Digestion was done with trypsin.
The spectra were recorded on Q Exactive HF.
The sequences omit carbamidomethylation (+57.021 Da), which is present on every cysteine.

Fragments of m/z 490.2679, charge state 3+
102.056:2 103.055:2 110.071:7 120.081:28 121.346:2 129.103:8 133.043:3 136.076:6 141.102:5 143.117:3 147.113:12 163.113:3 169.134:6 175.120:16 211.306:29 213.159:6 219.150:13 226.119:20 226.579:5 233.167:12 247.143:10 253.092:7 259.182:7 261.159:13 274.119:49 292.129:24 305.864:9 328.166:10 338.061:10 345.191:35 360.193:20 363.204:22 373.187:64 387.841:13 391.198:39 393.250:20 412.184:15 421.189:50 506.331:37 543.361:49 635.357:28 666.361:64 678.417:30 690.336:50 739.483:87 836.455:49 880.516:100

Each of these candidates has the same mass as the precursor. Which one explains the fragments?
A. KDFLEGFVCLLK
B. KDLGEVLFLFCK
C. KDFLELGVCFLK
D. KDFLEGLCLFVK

D, which is KDFLEGLCLFVK.

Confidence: very high
What each peak is:
102.056,imm(E)
120.081,imm(F)
129.103,y1-18
133.043,imm(C(cam))
147.113,y1
226.119,b2-18
363.204,a3
373.187,b3-18
391.198,b3
393.250,y3
421.189,internal CLF
506.331,y4
666.361,y5
690.336,b6
836.455,y7